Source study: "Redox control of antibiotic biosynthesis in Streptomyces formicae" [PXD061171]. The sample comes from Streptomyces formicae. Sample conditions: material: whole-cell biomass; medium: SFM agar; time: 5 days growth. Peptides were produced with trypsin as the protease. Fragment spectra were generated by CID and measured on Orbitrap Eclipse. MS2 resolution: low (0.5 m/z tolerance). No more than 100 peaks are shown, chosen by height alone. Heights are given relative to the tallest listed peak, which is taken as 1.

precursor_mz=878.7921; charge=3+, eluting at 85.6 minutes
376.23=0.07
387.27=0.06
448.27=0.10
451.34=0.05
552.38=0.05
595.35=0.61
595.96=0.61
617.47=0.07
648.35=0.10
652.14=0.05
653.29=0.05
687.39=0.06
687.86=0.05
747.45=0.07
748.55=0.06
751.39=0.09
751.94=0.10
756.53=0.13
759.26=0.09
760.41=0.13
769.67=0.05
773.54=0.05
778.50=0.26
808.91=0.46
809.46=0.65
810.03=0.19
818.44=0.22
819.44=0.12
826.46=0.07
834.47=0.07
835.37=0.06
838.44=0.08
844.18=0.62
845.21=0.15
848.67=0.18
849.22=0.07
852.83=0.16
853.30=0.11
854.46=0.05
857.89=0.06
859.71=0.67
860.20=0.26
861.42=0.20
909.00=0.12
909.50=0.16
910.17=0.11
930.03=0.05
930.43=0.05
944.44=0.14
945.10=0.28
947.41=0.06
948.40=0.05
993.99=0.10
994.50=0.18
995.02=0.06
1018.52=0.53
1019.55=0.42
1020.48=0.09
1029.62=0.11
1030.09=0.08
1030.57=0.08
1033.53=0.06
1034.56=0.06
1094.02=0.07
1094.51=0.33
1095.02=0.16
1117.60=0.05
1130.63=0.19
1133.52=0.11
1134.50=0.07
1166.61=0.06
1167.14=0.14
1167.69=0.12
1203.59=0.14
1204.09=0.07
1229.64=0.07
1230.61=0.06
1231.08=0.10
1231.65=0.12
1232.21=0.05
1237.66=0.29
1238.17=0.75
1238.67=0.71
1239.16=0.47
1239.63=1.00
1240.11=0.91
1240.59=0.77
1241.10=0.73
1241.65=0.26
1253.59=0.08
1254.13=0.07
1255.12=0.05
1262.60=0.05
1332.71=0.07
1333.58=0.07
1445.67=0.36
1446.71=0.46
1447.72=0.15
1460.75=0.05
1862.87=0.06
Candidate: (+304.21)-AAAVRPGFDLAQDAEAVAEIC(+57.02)R
Assignment confidence: very strong, 99%
PTMs: a TMTpro tag on the N-terminus and carbamidomethylation on C21
Chemical formula: C107[13C]7H185N31[15N]2O36S
Explained intensity: 28%
Protein: Signal transduction response regulator / Tetratricopeptide repeat-containing protein (KY5_3854c, A0A291QB55)
Taxon: Streptomyces formicae
Order taken from the database: A3-V4, P6-D9, I20-C21
Fragment matches:
- y3, 448.27
- y5, 648.35
- y6, 747.45
- y7, 818.44
- y8, 947.41
- y9, 1018.52
- y10, 1133.52
- y12, 1332.71
- y13, 1445.67
- y20^2, 1095.02
- b1, 376.23
- b4, 617.47
- b5, 773.54
- b5^2, 387.27
- b9^2, 595.35
- b10^2, 652.14
- b11^2, 687.39
- b12^2, 751.39
- b13^2, 808.91
- b14^2, 844.18
- b15^2, 909.00
- b16^2, 944.44
- b17^2, 994.50
- b18^2, 1029.62
- b19^2, 1094.02
- b21^2, 1231.08
- y8-NH3, 930.43
- b5-NH3, 756.53
- y7+i, 819.44
- y9+i, 1019.55
- y10+i, 1134.50
- y12+i, 1333.58